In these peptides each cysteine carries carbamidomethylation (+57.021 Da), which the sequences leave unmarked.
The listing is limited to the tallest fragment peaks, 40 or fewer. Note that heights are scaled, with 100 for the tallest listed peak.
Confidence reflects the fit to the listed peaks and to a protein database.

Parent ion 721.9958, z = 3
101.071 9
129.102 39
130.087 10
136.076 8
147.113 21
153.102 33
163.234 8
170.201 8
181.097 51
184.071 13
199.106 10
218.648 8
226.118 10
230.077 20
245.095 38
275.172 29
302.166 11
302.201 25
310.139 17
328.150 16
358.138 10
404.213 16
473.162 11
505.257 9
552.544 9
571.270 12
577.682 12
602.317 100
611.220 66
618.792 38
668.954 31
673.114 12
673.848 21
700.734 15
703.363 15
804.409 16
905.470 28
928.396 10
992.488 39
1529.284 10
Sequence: NDQDKPTEPM(ox)STTTPTEGAK (prob. 99%)
Modifications: oxidation on M10
Elemental formula: C87H142N24O38S
Calculated monoisotopic mass: 2162.9638 Da
Precursor mass error: +0.8 ppm
Cleavages seen: 12 of 19
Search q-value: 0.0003
Organism: Phaeodactylum tricornutum
Order not fixed by the main ion series: N1-D2, K5-E8, P9-M10, S11-T12, G18-A19
Peak annotations: {"imm(Q)": 101.071, "y1-H2O": 129.102, "y1-NH3": 130.087, "y1": 147.113, "int. PT-H2O": 181.097, "int. PT": 199.106, "b2": 230.077, "int. PM(ox)": 245.095, "y3": 275.172, "int. PTE-H2O": 310.139, "int. PTE": 328.150, "b3": 358.138, "y4": 404.213, "b4": 473.162, "y5": 505.257, "y6": 602.317, "y12++": 618.792, "y7": 703.363, "y8": 804.409, "b8": 928.396, "y10": 992.488}

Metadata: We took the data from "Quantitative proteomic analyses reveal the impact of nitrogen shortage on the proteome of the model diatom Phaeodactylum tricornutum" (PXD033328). Taxonomy: Phaeodactylum tricornutum. 20 µg protein stacked in NuPAGE gel, in-gel trypsin digestion, tip-based strong cation exchange into 4 fractions, C18 desalting; nanoLC (Reprosil C18, 140 min gradient) on Q Exactive HF, data-dependent MS/MS. Protease: trypsin. Instrument used: Q Exactive HF. Fragmentation used: HCD.